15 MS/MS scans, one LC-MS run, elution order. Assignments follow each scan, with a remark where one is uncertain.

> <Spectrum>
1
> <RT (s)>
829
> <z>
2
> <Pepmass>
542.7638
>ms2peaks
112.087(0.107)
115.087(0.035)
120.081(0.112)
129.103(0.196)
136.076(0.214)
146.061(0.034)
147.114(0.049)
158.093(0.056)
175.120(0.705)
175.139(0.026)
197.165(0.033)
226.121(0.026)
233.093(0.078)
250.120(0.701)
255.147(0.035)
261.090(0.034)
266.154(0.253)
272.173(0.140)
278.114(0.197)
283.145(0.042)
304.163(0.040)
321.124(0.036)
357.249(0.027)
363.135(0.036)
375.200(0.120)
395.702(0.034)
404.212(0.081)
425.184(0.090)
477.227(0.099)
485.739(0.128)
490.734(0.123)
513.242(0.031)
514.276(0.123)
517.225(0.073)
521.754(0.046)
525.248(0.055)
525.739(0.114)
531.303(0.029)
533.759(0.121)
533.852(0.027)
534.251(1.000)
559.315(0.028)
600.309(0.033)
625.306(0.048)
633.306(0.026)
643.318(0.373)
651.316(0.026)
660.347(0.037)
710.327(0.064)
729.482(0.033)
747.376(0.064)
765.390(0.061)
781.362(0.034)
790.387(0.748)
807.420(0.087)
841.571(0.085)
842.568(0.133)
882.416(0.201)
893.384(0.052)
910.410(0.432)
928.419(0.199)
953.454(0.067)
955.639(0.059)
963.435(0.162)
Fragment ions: y1+ +R at 175.120; y2+ +E at 304.163; y3+ +A at 375.200; y4+ +R at 531.303; y4++ at 266.154; y5+ +E at 660.347; y6+ +F at 807.420; y6++ at 404.212; y7++ +Y at 485.739; b2+ +NY at 278.114; b3+ +F at 425.184; b5+ +ER at 710.327; b6+ +A at 781.362; b7+ +E at 910.410; y1-NH3+ at 158.093; y4-NH3+ at 514.276; y5-NH3+ at 643.318; y6-NH3+ at 790.387; y6-NH3++ at 395.702; y7-NH3+ at 953.454; y7-NH3++ at 477.227; b2-NH3+ at 261.090; b7-NH3+ at 893.384; a2+ at 250.120; a7+ at 882.416; prec-H2O++ at 533.759; prec-NH3++ at 534.251; imm R-NH3 at 112.087; imm F at 120.081; imm Y at 136.076
Proposed peptide: NYFERAER
Assignment confidence: very strong, 99%
Modified residues: none; Neutral mass: 1083.513 Da

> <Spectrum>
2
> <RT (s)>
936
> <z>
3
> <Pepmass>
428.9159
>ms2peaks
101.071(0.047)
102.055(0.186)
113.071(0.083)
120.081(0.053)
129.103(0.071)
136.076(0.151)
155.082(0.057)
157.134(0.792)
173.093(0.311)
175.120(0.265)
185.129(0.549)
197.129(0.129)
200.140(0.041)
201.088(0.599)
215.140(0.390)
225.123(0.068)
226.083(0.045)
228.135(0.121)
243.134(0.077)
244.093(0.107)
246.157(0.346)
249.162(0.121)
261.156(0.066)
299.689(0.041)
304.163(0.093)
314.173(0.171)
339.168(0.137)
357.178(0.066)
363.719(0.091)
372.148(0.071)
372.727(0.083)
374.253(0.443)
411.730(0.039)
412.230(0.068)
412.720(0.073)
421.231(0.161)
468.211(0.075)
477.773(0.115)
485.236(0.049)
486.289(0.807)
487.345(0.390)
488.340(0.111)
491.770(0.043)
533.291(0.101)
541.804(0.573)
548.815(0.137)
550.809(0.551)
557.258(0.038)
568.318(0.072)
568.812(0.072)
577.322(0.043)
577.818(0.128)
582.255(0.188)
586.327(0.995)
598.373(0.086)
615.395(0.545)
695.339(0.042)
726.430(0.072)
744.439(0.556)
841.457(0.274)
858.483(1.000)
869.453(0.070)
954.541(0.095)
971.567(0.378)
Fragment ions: y1+ +R at 175.120; y2+ +A at 246.157; y3+ +K at 374.253; y5+ +QI at 615.395; y6+ +E at 744.439; y6++ at 372.727; y7+ +N at 858.483; y8+ +L at 971.567; y8++ at 486.289; y9++ +E at 550.809; y10++ +A at 586.327; b2+ +IA at 185.129; b3+ +E at 314.173; y5-NH3+ at 598.373; y5-NH3++ at 299.689; y6-H2O+ at 726.430; y6-H2O++ at 363.719; y7-NH3+ at 841.457; y7-NH3++ at 421.231; y8-NH3+ at 954.541; y8-NH3++ at 477.773; y9-H2O++ at 541.804; y10-H2O++ at 577.322; y10-NH3++ at 577.818; a2+ at 157.134; AE-CO internal at 173.093; KA internal at 200.140; AE internal at 201.088; EL-CO internal at 215.140; EL-H2O internal at 225.123; NE-H2O internal at 226.083; LN internal at 228.135; EL internal at 243.134; NE internal at 244.093; ELN-H2O internal at 339.168; ELN internal at 357.178; LNEQ internal at 485.236; imm Q at 101.071; imm E at 102.055
Proposed peptide: IAELNEQIKAR
Assignment confidence: very strong, 99%
Modified residues: none; Neutral mass: 1283.726 Da

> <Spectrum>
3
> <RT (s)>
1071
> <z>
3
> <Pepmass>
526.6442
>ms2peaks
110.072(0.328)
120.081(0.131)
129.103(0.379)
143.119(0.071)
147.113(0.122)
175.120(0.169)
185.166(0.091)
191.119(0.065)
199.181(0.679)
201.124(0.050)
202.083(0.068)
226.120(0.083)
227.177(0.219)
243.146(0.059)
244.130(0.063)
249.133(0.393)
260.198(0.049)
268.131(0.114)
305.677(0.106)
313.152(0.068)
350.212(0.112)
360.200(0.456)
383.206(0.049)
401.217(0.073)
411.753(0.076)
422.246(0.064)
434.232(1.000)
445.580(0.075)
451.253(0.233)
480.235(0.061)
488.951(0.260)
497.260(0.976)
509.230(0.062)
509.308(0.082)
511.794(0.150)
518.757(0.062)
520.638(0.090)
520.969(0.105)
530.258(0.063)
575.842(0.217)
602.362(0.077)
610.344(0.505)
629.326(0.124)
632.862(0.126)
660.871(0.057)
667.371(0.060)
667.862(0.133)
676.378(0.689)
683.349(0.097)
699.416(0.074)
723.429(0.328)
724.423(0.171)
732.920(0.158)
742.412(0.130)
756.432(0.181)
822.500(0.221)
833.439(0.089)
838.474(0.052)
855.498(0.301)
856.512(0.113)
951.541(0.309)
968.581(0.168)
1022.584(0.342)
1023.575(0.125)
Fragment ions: y1+ +R at 175.120; y3+ +GQ at 360.200; y4+ +H at 497.260; y4++ at 249.133; y5+ +I at 610.344; y5++ at 305.677; y6+ +L at 723.429; y7+ +V at 822.500; y7++ at 411.753; y8+ +E at 951.541; y9+ +A at 1022.584; y9++ at 511.794; y10++ +K at 575.842; y11++ +N at 632.862; y11+++ at 422.246; y12++ +S at 676.378; y12+++ at 451.253; y13++ +L at 732.920; y13+++ at 488.951; b2+ +LL at 227.177; b7+ at 756.432; b8+ +V at 855.498; b9+ +L at 968.581; y4-NH3+ at 480.235; y12-H2O++ at 667.371; y12-NH3++ at 667.862; b8-NH3+ at 838.474; a2+ at 199.181; prec-H2O+++ at 520.638; prec-NH3+++ at 520.969; LS internal at 201.124; SN internal at 202.083; NK internal at 243.146; SNKA internal at 401.217; imm H at 110.072
Proposed peptide: LLSNKAEVLIHGQR
Assignment confidence: very strong, 99%
Modified residues: none; Neutral mass: 1576.911 Da

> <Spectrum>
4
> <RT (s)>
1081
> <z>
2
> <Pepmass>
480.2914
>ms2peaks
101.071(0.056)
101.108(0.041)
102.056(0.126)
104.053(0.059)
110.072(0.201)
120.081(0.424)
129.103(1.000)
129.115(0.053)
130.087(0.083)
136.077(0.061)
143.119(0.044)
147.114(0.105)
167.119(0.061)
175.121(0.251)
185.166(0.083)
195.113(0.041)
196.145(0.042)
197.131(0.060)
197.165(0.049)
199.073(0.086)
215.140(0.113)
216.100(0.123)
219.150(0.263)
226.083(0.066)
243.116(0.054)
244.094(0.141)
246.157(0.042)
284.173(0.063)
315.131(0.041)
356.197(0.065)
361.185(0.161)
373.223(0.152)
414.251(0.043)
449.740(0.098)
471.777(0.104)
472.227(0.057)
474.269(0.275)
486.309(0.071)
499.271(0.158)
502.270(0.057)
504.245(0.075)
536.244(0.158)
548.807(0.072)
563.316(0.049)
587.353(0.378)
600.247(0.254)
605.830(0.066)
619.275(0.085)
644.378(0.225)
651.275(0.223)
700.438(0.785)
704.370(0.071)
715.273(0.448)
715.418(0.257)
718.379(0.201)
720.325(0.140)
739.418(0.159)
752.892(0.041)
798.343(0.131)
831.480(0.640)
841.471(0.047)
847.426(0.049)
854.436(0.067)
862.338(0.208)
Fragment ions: y1+ +R at 175.121; y4+ +LTP at 486.309; y6+ +IT at 700.438; b3+ +MKI at 373.223; b4+ +T at 474.269; b5+ +L at 587.353; b2-NH3+ at 243.116; b3-NH3+ at 356.197; prec-NH3++ at 471.777; imm K at 101.108; imm M at 104.053; imm R at 129.115
Proposed peptide: MKITLTPR
Assignment confidence: strong, 90%
Next best: KMITLTPR, very weak, 5%
Modified residues: none; Neutral mass: 958.568 Da

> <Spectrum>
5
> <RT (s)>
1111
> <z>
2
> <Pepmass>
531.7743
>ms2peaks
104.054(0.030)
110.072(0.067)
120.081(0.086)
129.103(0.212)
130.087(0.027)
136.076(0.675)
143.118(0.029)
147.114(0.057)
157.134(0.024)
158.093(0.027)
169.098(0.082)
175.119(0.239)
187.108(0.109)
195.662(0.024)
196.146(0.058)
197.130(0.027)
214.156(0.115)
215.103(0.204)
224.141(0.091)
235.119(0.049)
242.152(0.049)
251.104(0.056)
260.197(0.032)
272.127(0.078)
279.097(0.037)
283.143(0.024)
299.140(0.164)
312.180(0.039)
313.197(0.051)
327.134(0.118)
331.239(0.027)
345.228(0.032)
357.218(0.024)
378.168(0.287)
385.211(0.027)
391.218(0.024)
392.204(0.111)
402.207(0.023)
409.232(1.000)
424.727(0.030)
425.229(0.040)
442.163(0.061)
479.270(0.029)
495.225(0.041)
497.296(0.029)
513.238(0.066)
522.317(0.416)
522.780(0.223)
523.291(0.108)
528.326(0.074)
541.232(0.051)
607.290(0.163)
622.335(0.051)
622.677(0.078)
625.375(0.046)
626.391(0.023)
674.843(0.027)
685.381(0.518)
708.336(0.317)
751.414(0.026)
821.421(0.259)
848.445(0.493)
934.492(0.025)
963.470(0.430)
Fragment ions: y1+ +R at 175.119; y2+ +H at 312.180; y3+ +P at 409.232; y4+ +I at 522.317; y5+ +Y at 685.381; y6+ +Y at 848.445; y6++ at 424.727; y7+ +D at 963.470; b2+ +VD at 215.103; b3+ +Y at 378.168; b4+ +Y at 541.232; y1-NH3+ at 158.093; y3-NH3+ at 392.204; a2+ at 187.108; a4+ at 513.238; PH internal at 235.119; DY-CO internal at 251.104; DY internal at 279.097; YY-CO internal at 299.140; YY internal at 327.134; DYY internal at 442.163; imm H at 110.072; imm Y at 136.076
Proposed peptide: VDYYIPHR
Assignment confidence: very strong, 99%
Modified residues: none; Neutral mass: 1061.534 Da

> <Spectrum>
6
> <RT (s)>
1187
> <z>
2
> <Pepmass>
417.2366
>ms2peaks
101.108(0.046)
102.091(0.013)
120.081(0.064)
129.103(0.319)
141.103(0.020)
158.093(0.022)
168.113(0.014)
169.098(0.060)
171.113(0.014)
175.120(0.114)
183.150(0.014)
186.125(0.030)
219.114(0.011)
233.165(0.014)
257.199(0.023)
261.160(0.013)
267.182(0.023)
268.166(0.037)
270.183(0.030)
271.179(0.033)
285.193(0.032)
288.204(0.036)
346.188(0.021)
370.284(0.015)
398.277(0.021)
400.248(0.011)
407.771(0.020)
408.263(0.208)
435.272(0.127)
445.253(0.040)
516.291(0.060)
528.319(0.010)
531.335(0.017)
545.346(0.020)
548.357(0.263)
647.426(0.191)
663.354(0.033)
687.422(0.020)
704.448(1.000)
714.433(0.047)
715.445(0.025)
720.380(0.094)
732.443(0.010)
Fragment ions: y1+ +R at 175.120; y3+ +GN at 346.188; y4+ +V at 445.253; y5+ +A at 516.291; y6+ +F at 663.354; y7+ +G at 720.380; b2+ +IG at 171.113; y1-NH3+ at 158.093; imm F at 120.081
Proposed peptide: IGFAVGNR
Assignment confidence: strong, 90%
Modified residues: none; Neutral mass: 832.459 Da

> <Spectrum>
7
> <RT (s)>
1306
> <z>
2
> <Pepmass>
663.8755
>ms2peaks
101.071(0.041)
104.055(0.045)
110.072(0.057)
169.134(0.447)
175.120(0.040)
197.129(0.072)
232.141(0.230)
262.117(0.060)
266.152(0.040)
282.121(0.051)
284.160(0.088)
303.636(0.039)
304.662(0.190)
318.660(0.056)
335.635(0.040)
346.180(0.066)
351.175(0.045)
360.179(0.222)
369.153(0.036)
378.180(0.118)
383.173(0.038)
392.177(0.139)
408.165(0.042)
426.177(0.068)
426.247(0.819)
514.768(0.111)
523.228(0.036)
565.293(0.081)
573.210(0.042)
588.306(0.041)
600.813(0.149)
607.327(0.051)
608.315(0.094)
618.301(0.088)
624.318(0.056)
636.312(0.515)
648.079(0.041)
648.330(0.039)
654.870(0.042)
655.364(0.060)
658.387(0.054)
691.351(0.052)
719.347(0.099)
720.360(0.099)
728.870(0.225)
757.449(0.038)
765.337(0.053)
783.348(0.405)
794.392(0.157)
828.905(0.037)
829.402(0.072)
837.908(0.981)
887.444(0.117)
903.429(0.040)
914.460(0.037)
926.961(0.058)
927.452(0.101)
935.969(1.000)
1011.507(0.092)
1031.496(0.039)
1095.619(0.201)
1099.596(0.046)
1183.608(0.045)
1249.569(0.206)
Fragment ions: y1+ +R at 175.120; y2+ +G at 232.141; y6+ at 588.306; b11+ at 1095.619; prec-H2O++ at 654.870; prec-NH3++ at 655.364
Proposed peptide: LGREALVAAVDGR
Assignment confidence: strong, 90%
Modified residues: none; Neutral mass: 1325.736 Da
Likely interfering peptide: GSHSGPLM[+15.9949]PVSMQQATPSRFDGPPR, 4+, precursor 664.07. Ions: b3+ at 282.121; b4+ at 369.153; b5+ at 426.177; y4+ at 426.247; b6+ at 523.228; b7+ at 636.312; b8+ at 783.348

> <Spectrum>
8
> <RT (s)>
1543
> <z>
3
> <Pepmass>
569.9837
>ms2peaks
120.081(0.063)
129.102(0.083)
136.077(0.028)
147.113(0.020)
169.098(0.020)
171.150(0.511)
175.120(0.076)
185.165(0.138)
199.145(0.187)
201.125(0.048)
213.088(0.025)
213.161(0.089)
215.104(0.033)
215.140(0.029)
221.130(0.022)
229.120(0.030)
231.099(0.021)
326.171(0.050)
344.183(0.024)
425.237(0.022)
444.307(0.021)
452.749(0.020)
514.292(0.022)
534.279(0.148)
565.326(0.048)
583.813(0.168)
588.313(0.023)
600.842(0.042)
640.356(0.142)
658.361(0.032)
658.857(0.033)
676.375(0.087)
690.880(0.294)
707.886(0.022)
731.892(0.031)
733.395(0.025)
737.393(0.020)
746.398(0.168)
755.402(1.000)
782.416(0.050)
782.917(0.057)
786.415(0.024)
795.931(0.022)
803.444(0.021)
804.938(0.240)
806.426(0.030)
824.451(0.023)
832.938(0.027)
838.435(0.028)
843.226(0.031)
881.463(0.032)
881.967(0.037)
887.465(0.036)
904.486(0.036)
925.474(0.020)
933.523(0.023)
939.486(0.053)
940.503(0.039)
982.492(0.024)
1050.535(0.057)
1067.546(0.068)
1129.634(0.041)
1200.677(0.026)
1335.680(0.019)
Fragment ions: y1+ +R at 175.120; y3+ +IR at 444.307; y6+ +TEE at 803.444; y7+ +T at 904.486; y7++ at 452.749; y8+ +Y at 1067.546; y8++ at 534.279; y9++ +V at 583.813; y10++ +L at 640.356; y11++ +T at 690.880; y12++ +E at 755.402; y13++ +V at 804.938; b2+ +VV at 199.145; y6-NH3+ at 786.415; y7-NH3+ at 887.465; y8-NH3+ at 1050.535; y12-H2O++ at 746.398; y13-H2O++ at 795.931; a2+ at 171.150; LV-CO internal at 185.165; VE-CO internal at 201.125; ET-H2O internal at 213.088; LV internal at 213.161; TL internal at 215.140; VE internal at 229.120; ET internal at 231.099; ETL-H2O internal at 326.171; ETL internal at 344.183; imm Y at 136.077
Proposed peptide: VVETLVYTTEEIRR
Assignment confidence: very strong, 99%
Modified residues: none; Neutral mass: 1706.929 Da

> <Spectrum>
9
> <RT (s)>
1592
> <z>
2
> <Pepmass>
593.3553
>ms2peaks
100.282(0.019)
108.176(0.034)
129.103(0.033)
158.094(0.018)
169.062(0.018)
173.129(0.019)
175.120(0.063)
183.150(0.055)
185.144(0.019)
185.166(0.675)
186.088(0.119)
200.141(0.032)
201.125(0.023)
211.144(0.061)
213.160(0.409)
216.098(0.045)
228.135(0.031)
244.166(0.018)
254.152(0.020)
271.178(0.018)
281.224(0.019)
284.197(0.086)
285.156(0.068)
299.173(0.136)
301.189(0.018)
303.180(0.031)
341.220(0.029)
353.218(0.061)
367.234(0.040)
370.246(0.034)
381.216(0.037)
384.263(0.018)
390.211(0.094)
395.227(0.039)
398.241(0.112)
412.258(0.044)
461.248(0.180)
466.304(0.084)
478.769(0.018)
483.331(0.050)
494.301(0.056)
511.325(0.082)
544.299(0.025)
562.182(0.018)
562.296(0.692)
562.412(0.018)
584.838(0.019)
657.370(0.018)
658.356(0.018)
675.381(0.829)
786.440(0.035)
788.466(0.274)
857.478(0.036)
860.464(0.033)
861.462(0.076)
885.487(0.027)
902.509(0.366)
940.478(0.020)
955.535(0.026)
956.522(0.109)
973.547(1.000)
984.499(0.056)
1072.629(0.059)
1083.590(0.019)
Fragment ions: y1+ +R at 175.120; y3+ +GA at 303.180; y4+ +S at 390.211; y5+ +A at 461.248; y6+ +T at 562.296; y7+ +I at 675.381; y8+ +L at 788.466; y9+ +N at 902.509; y10+ +A at 973.547; b2+ +LV at 213.160; b3+ +A at 284.197; b4+ +N at 398.241; b5+ +L at 511.325; y1-NH3+ at 158.094; y7-H2O+ at 657.370; y7-NH3+ at 658.356; y9-NH3+ at 885.487; y10-H2O+ at 955.535; y10-NH3+ at 956.522; b4-NH3+ at 381.216; b5-NH3+ at 494.301; a2+ at 185.166; a4+ at 370.246; a5+ at 483.331; prec-NH3++ at 584.838; AN internal at 186.088; NL-CO internal at 200.141; ASG internal at 216.098; NL internal at 228.135; VAN internal at 285.156; ANL internal at 299.173; NLI internal at 341.220; ANLI internal at 412.258
Proposed peptide: LVANLITASGAR
Assignment confidence: weak, 50%
Next best: LVANLLTASGAR, weak, 50%
Neutral mass: 1184.696 Da

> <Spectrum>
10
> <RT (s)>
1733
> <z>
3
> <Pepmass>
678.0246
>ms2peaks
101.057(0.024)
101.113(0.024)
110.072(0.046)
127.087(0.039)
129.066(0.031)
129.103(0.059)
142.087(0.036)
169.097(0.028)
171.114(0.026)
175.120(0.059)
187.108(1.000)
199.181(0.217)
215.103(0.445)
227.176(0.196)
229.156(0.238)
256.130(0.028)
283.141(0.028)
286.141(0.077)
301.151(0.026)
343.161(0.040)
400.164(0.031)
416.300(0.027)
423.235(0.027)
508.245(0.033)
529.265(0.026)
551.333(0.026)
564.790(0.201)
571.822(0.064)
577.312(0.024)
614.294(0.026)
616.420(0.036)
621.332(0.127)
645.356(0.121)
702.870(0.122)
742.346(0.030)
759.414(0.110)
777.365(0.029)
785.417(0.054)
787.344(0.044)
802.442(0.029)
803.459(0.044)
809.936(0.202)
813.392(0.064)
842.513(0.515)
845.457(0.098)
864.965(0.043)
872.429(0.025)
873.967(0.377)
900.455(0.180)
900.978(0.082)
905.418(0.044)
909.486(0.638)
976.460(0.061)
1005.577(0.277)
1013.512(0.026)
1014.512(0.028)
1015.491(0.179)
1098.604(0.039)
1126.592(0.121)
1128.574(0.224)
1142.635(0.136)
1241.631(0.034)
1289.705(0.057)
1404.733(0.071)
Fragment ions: y1+ +R at 175.120; y3+ +KL at 416.300; y5+ +TV at 616.420; y7+ +PE at 842.513; y8+ +Y at 1005.577; y9+ +H at 1142.635; y9++ at 571.822; y10+ +F at 1289.705; y10++ at 645.356; y11+ +D at 1404.733; y11++ at 702.870; y12++ +I at 759.414; y13++ +T at 809.936; y14++ +A at 845.457; y15++ +G at 873.967; y16++ +A at 909.486; b2+ +DV at 215.103; b3+ +A at 286.141; b4+ +G at 343.161; y15-H2O++ at 864.965; y16-NH3++ at 900.978; a2+ at 187.108; AG internal at 129.066; VA internal at 171.114; AGAT internal at 301.151; DFH internal at 400.164; imm H at 110.072
Proposed peptide: DVAGATIDFHYPETVKLR
Assignment confidence: very strong, 99%
Modified residues: none; Neutral mass: 2031.052 Da

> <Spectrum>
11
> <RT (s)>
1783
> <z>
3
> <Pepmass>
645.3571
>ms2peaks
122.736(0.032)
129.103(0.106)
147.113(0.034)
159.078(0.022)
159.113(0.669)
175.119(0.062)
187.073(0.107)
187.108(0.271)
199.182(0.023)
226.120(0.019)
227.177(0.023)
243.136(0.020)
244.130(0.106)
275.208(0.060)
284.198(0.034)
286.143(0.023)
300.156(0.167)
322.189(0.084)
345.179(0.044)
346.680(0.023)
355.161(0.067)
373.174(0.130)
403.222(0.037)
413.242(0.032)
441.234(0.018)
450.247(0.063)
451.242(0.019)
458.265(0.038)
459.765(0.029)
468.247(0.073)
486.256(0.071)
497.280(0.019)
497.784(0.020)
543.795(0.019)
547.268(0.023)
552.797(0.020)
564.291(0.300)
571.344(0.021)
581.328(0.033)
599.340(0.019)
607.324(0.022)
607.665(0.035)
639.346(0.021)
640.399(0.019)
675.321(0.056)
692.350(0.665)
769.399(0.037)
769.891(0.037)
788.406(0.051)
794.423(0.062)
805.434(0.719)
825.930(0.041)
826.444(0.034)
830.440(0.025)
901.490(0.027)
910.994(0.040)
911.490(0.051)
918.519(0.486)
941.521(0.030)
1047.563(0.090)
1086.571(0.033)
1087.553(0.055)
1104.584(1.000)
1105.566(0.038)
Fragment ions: y1+ +K at 147.113; y2+ +K at 275.208; y6+ at 794.423; y8++ +AK at 497.280; y12++ at 769.399; y13++ +I at 825.930; y15++ +GI at 910.994; y15+++ at 607.665; b3+ +IGI at 284.198; b6+ +IKD at 640.399; b8+ +WD at 941.521; b14++ at 830.440; y1-H2O+ at 129.103; y3-NH3++ at 187.108; prec-H2O+++ at 639.346; y8++ isotope at 497.784; y15++ isotope at 911.490
Proposed peptide: IGIIKDWDAKWFADKK
Assignment confidence: strong, 90%
Modified residues: none; Neutral mass: 1933.049 Da
Likely interfering peptide: SVGELLQNQFR, 2+, precursor 645.85. Ions: y1+ at 175.119; b3+ at 244.130; y2+ at 322.189; b4+ at 373.174; y3+ at 450.247; b5+ at 486.256; y4+ at 564.291; b6+ at 599.340; y5+ at 692.350; y6+ at 805.434; y7+ at 918.519; y8+ at 1047.563; y9+ at 1104.584

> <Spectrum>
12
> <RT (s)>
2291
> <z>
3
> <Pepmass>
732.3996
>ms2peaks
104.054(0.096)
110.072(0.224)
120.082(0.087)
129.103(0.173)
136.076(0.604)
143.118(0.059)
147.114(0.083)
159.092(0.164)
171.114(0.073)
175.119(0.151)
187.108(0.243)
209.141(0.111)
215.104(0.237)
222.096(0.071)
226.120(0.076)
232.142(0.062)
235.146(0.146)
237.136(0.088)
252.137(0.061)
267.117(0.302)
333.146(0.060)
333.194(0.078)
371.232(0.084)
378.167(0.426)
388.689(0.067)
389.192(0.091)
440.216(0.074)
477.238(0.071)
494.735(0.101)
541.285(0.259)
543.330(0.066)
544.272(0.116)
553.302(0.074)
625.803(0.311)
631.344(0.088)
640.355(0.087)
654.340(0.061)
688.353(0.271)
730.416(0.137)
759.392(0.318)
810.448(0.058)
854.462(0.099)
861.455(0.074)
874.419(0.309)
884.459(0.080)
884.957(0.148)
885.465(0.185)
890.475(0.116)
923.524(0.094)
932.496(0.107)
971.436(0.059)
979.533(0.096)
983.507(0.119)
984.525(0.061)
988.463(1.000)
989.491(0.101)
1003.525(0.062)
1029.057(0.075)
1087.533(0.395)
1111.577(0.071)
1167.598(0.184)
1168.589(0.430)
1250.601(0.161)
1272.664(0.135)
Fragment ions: y1+ +K at 147.114; y5+ at 631.344; y6+ +V at 730.416; y7+ +M at 861.455; y8+ +A at 932.496; y9+ +A at 1003.525; y12+ +PAT at 1272.664; b2+ +VA at 171.114; b4+ +VT at 371.232; b8+ at 810.448; b9+ +I at 923.524; y1-H2O+ at 129.103; y10-NH3++ at 544.272; a2+ at 143.118; imm M at 104.054
Proposed peptide: VAVTPDINIPATAAMVQEQVK
Assignment confidence: very strong, 99%
Modified residues: none; Neutral mass: 2194.177 Da

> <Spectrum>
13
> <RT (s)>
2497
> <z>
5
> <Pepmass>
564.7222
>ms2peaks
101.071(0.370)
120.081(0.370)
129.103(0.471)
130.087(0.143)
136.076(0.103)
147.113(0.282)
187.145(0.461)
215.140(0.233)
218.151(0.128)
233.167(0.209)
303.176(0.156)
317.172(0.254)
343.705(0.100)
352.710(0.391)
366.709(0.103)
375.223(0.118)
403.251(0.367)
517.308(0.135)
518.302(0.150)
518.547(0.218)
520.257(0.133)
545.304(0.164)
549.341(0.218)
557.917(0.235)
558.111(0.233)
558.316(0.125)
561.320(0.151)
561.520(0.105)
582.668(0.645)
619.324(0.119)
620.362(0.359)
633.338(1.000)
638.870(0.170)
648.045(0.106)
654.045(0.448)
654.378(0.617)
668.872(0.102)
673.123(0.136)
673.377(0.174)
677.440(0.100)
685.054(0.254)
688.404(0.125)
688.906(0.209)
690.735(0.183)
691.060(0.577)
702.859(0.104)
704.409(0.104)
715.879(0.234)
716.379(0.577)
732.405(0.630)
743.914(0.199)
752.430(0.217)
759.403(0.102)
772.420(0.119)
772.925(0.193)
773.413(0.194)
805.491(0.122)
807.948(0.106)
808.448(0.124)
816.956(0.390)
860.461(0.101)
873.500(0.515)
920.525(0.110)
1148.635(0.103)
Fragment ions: y1+ +K at 147.113; y2+ +A at 218.151; y5+ +FLA at 549.341; y6+ +K at 677.440; y8+ +GA at 805.491; y8++ at 403.251; y9+ +D at 920.525; y10++ +L at 517.308; y11+ +D at 1148.635; y12++ +K at 638.870; y13++ +V at 688.404; y14++ +Q at 752.430; y15++ +E at 816.956; y16++ +L at 873.500; y16+++ at 582.668; y17+++ +L at 620.362; y18+++ +T at 654.045; b5+ at 633.338; b5++ at 317.172; b6+ +V at 732.405; b6++ at 366.709; b7+ +Q at 860.461; y1-H2O+ at 129.103; y1-NH3+ at 130.087; y14-NH3++ at 743.914; y15-H2O++ at 807.948; y15-NH3++ at 808.448; a6+ at 704.409; prec-NH3^5 at 561.320; TL-CO internal at 187.145; TL internal at 215.140; ARYE internal at 520.257; imm Q at 101.071; imm F at 120.081; imm Y at 136.076; prec-NH3^5 isotope at 561.520; y18+++ isotope at 654.378; y13++ isotope at 688.906
Proposed peptide: LARYEVQTLLEQVKDLDGAKFLAAK
Assignment confidence: very strong, 99%
Modified residues: none; Neutral mass: 2818.575 Da

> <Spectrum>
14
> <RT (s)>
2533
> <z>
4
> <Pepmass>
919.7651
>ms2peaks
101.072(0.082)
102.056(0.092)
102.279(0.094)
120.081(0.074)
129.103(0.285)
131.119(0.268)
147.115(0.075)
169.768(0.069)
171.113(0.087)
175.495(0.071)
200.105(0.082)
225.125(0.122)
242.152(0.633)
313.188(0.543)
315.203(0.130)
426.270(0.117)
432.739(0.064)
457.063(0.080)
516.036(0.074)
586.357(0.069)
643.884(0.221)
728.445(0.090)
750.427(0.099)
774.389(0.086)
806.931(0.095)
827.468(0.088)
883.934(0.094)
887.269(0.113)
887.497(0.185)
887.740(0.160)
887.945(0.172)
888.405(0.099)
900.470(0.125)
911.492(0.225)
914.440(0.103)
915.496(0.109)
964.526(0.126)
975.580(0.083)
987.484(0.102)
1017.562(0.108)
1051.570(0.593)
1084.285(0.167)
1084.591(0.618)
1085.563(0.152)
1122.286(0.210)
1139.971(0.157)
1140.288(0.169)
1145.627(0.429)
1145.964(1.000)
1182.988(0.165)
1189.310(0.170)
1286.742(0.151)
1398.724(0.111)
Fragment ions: y1+ +K at 147.115; y3+ +PA at 315.203; y6+ +ALS at 586.357; y8+ +AA at 728.445; y13+ at 1286.742; y13++ at 643.884; y16++ +NPD at 806.931; y32+++ at 1145.627; b2+ +IQ at 242.152; b3+ +A at 313.188; b4+ +I at 426.270; y1-H2O+ at 129.103; b2-NH3+ at 225.125; b7-H2O+ at 750.427; prec-NH3++++ at 915.496; imm Q at 101.072; imm E at 102.056; imm F at 120.081; y32+++ isotope at 1145.964
Proposed peptide: IQAIVNELNGEKIDVIKWNPDPSKFVAAALSPAK
Assignment confidence: strong, 90%
Modified residues: none; Neutral mass: 3675.031 Da

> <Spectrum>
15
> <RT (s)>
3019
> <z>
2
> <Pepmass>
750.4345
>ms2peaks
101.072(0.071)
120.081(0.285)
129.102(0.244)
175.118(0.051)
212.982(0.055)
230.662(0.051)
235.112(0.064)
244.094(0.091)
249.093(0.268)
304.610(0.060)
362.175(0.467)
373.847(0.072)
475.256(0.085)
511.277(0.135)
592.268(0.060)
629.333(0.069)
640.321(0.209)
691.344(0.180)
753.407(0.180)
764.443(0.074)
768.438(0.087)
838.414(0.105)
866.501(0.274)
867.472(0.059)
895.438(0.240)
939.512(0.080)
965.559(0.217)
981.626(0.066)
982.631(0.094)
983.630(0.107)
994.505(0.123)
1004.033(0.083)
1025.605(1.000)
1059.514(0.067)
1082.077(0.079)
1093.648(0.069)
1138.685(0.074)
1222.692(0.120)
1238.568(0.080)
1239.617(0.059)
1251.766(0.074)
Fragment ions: y1+ +R at 175.118; y9+ at 1025.605; y10+ +L at 1138.685; y11+ +L at 1251.766; b2+ +TM[+15.9949] at 249.093; b3+ +L at 362.175; b4+ +L at 475.256; b6+ +PG at 629.333
Proposed peptide: TM[+15.9949]LLPGLLEVLER
Assignment confidence: strong, 90%
Modified residues: oxidation on M2; Neutral mass: 1498.854 Da

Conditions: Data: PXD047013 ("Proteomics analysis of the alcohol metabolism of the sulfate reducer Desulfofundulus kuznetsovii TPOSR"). The sample material stems from Desulfofundulus sp. TPOSR. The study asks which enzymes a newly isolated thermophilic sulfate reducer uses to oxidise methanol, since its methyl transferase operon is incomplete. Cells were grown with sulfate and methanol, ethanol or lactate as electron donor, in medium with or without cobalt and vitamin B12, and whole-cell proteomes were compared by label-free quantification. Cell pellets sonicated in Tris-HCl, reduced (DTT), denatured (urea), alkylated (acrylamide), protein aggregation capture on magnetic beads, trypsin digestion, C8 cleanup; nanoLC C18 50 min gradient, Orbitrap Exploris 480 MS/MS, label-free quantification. Sample conditions: strain: TPOSR (DSM 110707); genome: GCF_011393055.1; material: cells; treatment: lactate (20 mM) as electron donor; time: mid-exponential phase. The digest was prepared with trypsin. Run on Orbitrap Exploris 480, fragmented with HCD.